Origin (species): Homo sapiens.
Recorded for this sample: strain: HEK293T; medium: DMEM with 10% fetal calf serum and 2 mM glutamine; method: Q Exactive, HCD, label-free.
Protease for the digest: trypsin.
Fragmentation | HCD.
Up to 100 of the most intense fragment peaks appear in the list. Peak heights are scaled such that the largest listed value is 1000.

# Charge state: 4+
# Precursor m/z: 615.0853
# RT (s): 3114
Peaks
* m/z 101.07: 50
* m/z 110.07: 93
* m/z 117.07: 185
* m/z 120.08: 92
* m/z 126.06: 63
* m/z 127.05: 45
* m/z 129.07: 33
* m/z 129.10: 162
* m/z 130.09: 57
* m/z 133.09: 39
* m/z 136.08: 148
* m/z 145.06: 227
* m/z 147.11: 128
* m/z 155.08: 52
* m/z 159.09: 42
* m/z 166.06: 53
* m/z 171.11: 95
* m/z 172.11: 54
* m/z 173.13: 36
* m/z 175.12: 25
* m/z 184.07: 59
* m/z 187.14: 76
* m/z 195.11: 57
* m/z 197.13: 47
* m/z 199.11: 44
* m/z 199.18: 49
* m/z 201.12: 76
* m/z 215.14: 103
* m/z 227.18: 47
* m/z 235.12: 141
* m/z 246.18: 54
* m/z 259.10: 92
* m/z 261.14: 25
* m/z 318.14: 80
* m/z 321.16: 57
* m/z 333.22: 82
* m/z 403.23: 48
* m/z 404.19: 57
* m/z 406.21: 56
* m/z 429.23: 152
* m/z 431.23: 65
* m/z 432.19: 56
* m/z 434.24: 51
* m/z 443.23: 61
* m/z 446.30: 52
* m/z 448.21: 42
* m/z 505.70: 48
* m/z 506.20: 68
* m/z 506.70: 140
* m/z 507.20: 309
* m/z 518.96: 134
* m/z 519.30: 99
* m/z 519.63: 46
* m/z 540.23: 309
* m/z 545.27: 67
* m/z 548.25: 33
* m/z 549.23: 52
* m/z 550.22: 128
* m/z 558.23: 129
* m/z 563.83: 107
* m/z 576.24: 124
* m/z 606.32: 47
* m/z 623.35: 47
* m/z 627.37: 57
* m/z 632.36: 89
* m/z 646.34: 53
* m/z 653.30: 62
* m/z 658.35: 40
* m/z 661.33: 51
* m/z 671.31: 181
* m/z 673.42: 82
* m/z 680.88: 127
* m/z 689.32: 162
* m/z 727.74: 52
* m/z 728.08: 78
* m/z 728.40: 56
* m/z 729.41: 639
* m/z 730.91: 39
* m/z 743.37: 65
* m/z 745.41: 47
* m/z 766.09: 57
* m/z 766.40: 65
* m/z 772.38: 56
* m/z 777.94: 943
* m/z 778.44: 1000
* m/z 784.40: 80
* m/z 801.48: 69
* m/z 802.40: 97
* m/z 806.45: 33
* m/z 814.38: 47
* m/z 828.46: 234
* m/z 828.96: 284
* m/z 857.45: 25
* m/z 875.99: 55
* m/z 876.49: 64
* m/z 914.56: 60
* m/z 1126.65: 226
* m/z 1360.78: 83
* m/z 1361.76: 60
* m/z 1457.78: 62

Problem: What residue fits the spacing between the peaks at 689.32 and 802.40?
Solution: A residue mass of 113.08, that of leucine or isoleucine (L/I), matches the observed gap of 113.08.

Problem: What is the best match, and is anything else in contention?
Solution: {"GSGGPGYLLTPPPHPDLGAGGLLSVK": 0.99}

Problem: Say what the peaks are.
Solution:
101.07 int GA-CO
110.07 imm H
117.07 a2
127.05 b2-H2O
129.07 int GA
129.10 y1-H2O
130.09 y1-NH3
136.08 imm Y
145.06 b2
147.11 y1
155.08 int GP
171.11 int LG
173.13 int LS-CO
184.07 b3-H2O
195.11 int PP
199.11 int TP
199.18 int LL-CO
201.12 int LS
215.14 y4-NH3++
227.18 int LL
235.12 int PH
246.18 y2
259.10 b4
318.14 int PGY
333.22 y3
429.23 int PPPH
431.23 int PGYL
446.30 y4
518.96 y16+++
548.25 a7
558.23 b7-H2O
563.83 y12++
576.24 b7
623.35 y13-H2O++
632.36 y13++
661.33 a8
671.31 b8-H2O
673.42 y7
680.88 y14++
689.32 b8
729.41 y15++
772.38 b16++
777.94 y16++
778.44 y16++ 13C
784.40 b9-H2O
801.48 y9
802.40 b9
828.46 y17++
828.96 y17++ 13C
875.99 y18-H2O++
876.49 y18-NH3++
914.56 y10
1126.65 y12
1360.78 y14

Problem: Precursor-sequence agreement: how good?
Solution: The computed m/z is 615.0839; the error is therefore +2.3 ppm.